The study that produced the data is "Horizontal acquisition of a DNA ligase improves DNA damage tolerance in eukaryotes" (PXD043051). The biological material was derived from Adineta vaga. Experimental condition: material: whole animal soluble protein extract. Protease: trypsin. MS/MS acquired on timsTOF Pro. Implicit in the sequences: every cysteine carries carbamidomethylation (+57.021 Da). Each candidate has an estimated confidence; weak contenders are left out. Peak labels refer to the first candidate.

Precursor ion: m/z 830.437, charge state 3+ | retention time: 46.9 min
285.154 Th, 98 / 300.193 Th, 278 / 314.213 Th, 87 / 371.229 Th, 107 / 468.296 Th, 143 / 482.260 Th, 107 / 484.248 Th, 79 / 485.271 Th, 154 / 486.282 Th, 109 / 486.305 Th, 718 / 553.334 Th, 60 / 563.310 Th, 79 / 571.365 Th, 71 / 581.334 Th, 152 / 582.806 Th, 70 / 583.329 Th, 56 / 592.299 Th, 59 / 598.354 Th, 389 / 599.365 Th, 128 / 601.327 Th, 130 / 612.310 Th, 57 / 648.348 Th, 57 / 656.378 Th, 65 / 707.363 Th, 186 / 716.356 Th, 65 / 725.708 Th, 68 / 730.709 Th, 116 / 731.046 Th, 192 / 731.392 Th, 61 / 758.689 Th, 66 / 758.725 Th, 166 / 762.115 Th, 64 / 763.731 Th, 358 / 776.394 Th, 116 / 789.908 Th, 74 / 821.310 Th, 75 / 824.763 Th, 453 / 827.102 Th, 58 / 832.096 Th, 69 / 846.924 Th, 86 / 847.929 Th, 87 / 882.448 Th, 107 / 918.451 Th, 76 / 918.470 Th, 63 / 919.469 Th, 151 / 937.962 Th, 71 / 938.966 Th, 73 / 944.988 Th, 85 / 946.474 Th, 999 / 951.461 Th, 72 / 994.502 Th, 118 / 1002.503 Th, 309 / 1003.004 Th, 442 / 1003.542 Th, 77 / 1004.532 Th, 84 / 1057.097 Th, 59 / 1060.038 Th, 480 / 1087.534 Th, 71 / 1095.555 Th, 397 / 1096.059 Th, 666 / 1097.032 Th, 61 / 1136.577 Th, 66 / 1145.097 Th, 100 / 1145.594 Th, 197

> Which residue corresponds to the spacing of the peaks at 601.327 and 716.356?
Delta = 115.029; match: aspartate (D) (residue mass 115.027).

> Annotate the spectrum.
285.154 int(VAN), 300.193 b3, 371.229 b4, 468.296 y4-H2O, 485.271 b5, 486.305 y4, 581.334 b6-NH3, 583.329 y5-H2O, 598.354 b6, 601.327 y5, 716.356 y6, 730.709 y20 3+, 731.046 y20 3+ iso1, 763.731 y21 3+, 789.908 y13 2+, 824.763 precursor-NH3 3+, 846.924 y14 2+, 882.448 y15 2+, 937.962 y17-NH3 2+, 944.988 b18 2+, 946.474 y17 2+, 994.502 y18-NH3 2+, 1002.503 b19 2+, 1003.004 y18 2+, 1060.038 y19 2+, 1095.555 y20 2+, 1096.059 y20 2+ iso1, 1136.577 y21-NH3 2+, 1145.097 y21 2+, 1145.594 y21 2+ iso1

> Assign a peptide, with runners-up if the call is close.
SLVANLGAANHFTVQHLDDPKNK
Match confidence: 99%
Next best: none